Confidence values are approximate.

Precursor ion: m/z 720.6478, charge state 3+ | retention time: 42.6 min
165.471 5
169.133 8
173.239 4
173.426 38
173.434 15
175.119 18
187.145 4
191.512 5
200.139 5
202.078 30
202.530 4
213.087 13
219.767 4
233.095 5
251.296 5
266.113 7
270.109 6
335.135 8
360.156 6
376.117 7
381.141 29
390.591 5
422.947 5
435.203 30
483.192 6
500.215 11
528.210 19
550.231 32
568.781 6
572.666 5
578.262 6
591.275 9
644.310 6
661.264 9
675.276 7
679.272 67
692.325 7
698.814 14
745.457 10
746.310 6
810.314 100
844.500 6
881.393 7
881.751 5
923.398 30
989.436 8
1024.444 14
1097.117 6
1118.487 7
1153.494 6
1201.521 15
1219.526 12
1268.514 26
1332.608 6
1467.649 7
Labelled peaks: 175.119 (y1 +R), 435.203 (y3 +ME), 550.231 (y4 +D), 679.272 (y5 +E), 810.314 (y6 +M), 923.398 (y7 +L), 1024.444 (y8 +T), 1153.494 (y9 +E), 1268.514 (y10 +D), 698.814 (y11++ +K), 1467.649 (y12 +A), 881.393 (y14++ +FF), 661.264 (y5-H2O), 266.113 (b3-H2O), 381.141 (b4-H2O), 528.210 (b5-H2O), 675.276 (b6-H2O), 746.310 (b7-H2O), 989.436 (b9-H2O), 1118.487 (b10-H2O), 1219.526 (b11-H2O), 1332.608 (b12-H2O), 200.139 (internal AK), 213.087 (internal PD), 270.109 (internal GPD), 360.156 (internal PDF), 376.117 (internal MED), 578.262 (internal PDFFA)
Potential peptides:
1. EGPDFFAKDETLMEDMER	99%
Modifications: none; Chemical formula: C92H138N22O34S2; Calculated mass: 2158.9187 Da; Mass error: +1.3 ppm; Intensity explained: 68%; Bonds covered: 12 of 17; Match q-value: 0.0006; Order taken from the database: E1-D4, M16-E17

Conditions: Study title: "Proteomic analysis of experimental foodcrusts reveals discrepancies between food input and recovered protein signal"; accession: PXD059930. The sample was digested using trypsin. MS2 spectra: HCD, acquired on Orbitrap Fusion.